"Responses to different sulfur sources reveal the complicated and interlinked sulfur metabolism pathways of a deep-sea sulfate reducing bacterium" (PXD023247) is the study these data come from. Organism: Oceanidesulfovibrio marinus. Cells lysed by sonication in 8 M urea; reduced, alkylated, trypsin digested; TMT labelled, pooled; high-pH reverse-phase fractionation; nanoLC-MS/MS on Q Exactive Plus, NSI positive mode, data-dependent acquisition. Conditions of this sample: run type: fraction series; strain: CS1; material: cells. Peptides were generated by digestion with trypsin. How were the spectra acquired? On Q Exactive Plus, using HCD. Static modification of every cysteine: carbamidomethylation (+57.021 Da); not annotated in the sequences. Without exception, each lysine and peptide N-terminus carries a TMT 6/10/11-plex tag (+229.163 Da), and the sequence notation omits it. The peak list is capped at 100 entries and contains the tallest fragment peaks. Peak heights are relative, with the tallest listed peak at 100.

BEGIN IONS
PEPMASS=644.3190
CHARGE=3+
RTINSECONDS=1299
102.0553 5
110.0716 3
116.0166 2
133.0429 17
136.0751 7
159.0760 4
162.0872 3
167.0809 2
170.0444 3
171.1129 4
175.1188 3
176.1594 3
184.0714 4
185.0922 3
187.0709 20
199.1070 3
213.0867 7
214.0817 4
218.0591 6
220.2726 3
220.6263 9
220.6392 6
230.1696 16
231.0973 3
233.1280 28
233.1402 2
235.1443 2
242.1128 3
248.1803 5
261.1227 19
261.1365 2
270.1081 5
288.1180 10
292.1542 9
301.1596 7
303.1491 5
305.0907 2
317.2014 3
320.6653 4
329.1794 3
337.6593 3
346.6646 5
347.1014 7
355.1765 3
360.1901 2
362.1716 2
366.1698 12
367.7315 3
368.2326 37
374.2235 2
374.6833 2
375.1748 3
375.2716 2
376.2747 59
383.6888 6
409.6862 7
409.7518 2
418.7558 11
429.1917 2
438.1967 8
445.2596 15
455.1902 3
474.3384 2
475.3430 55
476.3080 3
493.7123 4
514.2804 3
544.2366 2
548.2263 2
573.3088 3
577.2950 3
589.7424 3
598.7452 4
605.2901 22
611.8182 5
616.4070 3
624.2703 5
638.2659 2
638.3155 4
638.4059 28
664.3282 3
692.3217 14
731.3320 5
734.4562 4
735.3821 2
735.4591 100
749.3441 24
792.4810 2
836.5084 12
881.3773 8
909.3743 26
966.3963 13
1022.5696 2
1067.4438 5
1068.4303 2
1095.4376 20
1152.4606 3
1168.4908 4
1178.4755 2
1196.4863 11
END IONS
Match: SGACSGCGETPYVK
Match confidence: almost certain, 99%
Modified residues: only the fixed ones
Chemical formula: C75[13C]8H133N19[15N]2O27S2
Share of listed intensity explained: 76%
Backbone bonds with an ion: 13 of 13
Protein match: Pyruvate:ferredoxin oxidoreductase (nifJ, A0ABX6NC80)
Protein positions: 806-819
Specificity: one end was not made by the enzyme
Interpreted peaks: 102.0553 imm. E, 133.0429 imm. C(cam), 136.0751 imm. Y, 159.0760 int(GE-CO), 171.1129 int(TP-CO), 187.0709 int(GE), 199.1070 int(TP), 213.0867 int(ET-H2O), 218.0591 int(GC), 230.1696 whole tag, 231.0973 int(ET), 233.1280 int(PY-CO), 261.1227 int(PY), 270.1081 int(GET-H2O), 288.1180 int(GET), 305.0907 int(CSG), 317.2014 b1, 347.1014 int(CGE), 360.1901 int(PYV), 362.1716 int(TPY), 368.2326 y4++, 374.2235 b2, 376.2747 y1, 409.7518 y5-H2O++, 418.7558 y5++, 445.2596 b3, 475.3430 y2, 577.2950 a4, 605.2901 b4, 638.3155 parent-H2O+++, 638.4059 y3, 664.3282 a5, 692.3217 b5, 731.3320 b6-H2O, 735.4591 y4, 749.3441 b6, 836.5084 y5, 881.3773 a7, 909.3743 b7, 966.3963 b8, 1022.5696 y7, 1067.4438 a9, 1095.4376 b9, 1168.4908 a10, 1178.4755 b10-H2O, 1196.4863 b10